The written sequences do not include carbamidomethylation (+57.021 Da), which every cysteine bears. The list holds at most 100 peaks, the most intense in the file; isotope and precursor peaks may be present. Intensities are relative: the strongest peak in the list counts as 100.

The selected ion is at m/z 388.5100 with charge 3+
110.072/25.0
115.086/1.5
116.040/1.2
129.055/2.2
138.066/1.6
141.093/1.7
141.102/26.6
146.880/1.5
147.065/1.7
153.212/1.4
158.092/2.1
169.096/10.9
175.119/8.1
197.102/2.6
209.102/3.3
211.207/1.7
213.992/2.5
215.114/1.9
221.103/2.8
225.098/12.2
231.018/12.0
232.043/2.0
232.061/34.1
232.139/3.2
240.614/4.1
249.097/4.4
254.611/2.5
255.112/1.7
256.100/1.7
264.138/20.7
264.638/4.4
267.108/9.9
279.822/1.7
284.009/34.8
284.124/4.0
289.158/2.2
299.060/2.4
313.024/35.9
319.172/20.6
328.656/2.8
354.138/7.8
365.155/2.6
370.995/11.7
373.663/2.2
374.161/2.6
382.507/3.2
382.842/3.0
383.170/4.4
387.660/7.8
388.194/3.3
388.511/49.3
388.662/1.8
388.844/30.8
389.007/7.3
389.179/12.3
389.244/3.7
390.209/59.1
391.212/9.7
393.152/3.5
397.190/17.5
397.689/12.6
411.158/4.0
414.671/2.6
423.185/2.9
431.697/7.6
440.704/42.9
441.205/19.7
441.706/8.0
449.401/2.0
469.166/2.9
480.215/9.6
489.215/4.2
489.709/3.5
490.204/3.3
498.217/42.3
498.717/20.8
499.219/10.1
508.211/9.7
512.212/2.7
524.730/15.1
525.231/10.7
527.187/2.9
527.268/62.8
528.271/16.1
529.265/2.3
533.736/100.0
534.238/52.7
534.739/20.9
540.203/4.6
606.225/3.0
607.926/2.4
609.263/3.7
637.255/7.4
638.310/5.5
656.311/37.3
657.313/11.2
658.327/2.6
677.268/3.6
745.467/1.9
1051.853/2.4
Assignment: PADSHEHASGR [0.99]
PTMs: none | Precursor error: -2.9 ppm | Bond coverage: 10 of 10 | Protein: Patatin-like phospholipase domain-containing protein 2 (PNPLA2, Q96AD5) | Location: 103-113 | Neutral mass: 1162.508 Da
Peak annotations:
mz,ion
175.119,y1
232.139,y2
319.172,y3
390.209,y4
527.268,y5
264.138,y5^2
656.311,y6
328.656,y6^2
397.190,y7^2
440.704,y8^2
498.217,y9^2
533.736,y10^2
169.096,b2
284.124,b3
508.211,b5
254.611,b5^2
637.255,b6
423.185,b8^2
158.092,y1-NH3
215.114,y2-NH3
431.697,y8-H2O^2
489.215,y9-H2O^2
489.709,y9-NH3^2
524.730,y10-H2O^2
490.204,b5-H2O
141.102,a2
609.263,a6
382.507,precursor-H2O^3
388.511,precursor^3
197.102,internal-SH-CO
209.102,internal-HA
225.098,internal-SH
249.097,internal-HE-H2O
267.108,internal-HE
354.138,internal-SHE
469.166,internal-DSHE
110.072,H immonium
255.112,b5^2+i
264.638,y5^2+i
382.842,precursor-H2O^3+i
388.844,precursor^3+i
389.179,precursor^3+2i
391.212,y4+i
397.689,y7^2+i
441.205,y8^2+i
441.706,y8^2+2i
498.717,y9^2+i
499.219,y9^2+2i
525.231,y10-H2O^2+i
528.271,y5+i
534.238,y10^2+i
534.739,y10^2+2i
657.313,y6+i

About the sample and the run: Organism: Homo sapiens. Fragmented by HCD.